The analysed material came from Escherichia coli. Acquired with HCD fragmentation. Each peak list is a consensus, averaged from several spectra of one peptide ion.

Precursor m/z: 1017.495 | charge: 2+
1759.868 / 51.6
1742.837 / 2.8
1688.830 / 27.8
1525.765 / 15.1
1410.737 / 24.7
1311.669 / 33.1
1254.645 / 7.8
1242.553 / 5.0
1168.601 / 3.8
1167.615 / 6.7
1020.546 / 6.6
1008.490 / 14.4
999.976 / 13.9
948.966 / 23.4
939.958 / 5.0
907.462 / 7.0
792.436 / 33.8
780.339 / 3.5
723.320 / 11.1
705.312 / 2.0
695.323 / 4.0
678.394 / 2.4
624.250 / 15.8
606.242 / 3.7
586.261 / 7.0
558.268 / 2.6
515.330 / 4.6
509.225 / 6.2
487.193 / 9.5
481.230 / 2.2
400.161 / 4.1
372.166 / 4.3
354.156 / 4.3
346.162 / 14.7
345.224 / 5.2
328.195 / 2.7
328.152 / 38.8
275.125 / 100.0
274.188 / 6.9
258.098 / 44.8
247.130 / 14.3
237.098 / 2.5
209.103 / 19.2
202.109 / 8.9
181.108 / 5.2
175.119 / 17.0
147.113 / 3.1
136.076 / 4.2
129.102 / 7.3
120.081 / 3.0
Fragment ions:
* 175.119 = y1
* 274.188 = y2
* 345.224 = y3
* 515.330 = y5
* 678.394 = y6
* 792.436 = y7
* 907.462 = y8
* 1020.546 = y9
* 1167.615 = y10
* 1254.645 = y11
* 1311.669 = y12
* 1410.737 = y13
* 1525.765 = y14
* 1688.830 = y15
* 1759.868 = y16
* 948.966 = y17++
* 275.125 = b2
* 346.162 = b3
* 509.225 = b4
* 624.250 = b5
* 723.320 = b6
* 780.339 = b7
* 1242.553 = b11
* 328.195 = y3-NH3
* 939.958 = y17-H2O++
* 328.152 = b3-H2O
* 606.242 = b5-H2O
* 705.312 = b6-H2O
* 247.130 = a2
* 481.230 = a4
* 695.323 = a6
* 1008.490 = p-H2O++
* 181.108 = internal-HA-CO
* 209.103 = internal-HA
* 372.166 = internal-HAY
* 487.193 = internal-HAYD
* 120.081 = imm. F
* 136.076 = imm. Y
* 1168.601 = y10 iso1
Best hit: HHAYDVGSFLDNYGIAVR
Reliability: secure
Mods: none
Monoisotopic mass: 2032.9755 Da
Bonds covered: 16 of 17
Source protein: Cysteine desulfurase (sufS, P77444)